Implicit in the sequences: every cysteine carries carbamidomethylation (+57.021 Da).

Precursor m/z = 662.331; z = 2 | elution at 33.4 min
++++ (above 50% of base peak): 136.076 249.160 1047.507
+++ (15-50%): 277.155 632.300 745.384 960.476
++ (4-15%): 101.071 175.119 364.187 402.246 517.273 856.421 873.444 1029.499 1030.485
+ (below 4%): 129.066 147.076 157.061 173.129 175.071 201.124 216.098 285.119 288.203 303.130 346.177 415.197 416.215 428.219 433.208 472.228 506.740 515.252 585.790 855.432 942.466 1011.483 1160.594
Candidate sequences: {"YISSQLDDNIR": "firm"}
Formula: C56H90N16O21; Calculated mass: 1322.6466 Da; Bond coverage: 10 of 10; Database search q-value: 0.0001; Protein's organism: Synechocystis sp.; Precursor neutral mass: 1322.647 Da
Matched peaks:
- 101.071: Imm-Q
- 136.076: Imm-Y
- 147.076: SS-CO internal
- 157.061: SS-H2O internal
- 173.129: IS-CO internal
- 175.071: SS internal
- 175.119: y1
- 201.124: IS internal
- 216.098: SQ internal
- 249.160: a2
- 277.155: b2
- 285.119: SSQ-H2O internal
- 288.203: y2
- 303.130: SSQ internal
- 346.177: b3-H2O
- 364.187: b3
- 402.246: y3
- 416.215: ISSQ internal
- 428.219: y7-H2O²⁺
- 433.208: b4-H2O
- 472.228: y8-NH3²⁺
- 515.252: y9-H2O²⁺
- 517.273: y4
- 632.300: y5
- 745.384: y6
- 855.432: y7-H2O
- 856.421: y7-NH3
- 873.444: y7
- 942.466: y8-H2O
- 960.476: y8
- 1029.499: y9-H2O
- 1030.485: y9-NH3
- 1047.507: y9
- 1160.594: y10

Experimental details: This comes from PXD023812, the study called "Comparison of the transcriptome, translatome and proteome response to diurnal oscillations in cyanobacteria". Biological source: Synechocystis sp. PCC 6803 substr. GT-I. Sample conditions: strain: PCC 6803 substrain GT-I; material: cells; medium: BG-11; setting: turbidostat photobioreactor, artificial day-night light regime, 7% CO2. The peptides result from digestion with trypsin. Data were collected with HCD fragmentation on Q Exactive HF.